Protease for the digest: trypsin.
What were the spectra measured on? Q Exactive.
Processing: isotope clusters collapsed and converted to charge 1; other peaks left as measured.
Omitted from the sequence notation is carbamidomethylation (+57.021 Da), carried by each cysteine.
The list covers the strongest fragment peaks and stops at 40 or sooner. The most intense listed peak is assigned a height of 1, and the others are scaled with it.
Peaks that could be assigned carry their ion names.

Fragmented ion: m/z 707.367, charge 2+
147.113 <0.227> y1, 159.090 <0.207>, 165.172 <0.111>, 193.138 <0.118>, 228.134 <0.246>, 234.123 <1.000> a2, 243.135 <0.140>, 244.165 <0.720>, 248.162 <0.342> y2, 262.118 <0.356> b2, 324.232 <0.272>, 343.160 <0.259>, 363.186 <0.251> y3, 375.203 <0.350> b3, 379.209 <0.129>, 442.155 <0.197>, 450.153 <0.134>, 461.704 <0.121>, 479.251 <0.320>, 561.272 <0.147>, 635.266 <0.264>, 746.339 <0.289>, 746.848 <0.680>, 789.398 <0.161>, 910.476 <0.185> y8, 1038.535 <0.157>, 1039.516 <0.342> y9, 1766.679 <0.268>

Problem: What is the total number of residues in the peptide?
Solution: 12 amino acid residues.

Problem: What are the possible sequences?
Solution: NFLESYLAIN(+0.98)TK [near certain]

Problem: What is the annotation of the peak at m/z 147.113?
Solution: The annotation at m/z 147.113 is y1, which stands for the last residue (K), charge 1+.

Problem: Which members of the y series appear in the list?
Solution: y1, y2, y3, y8 and y9.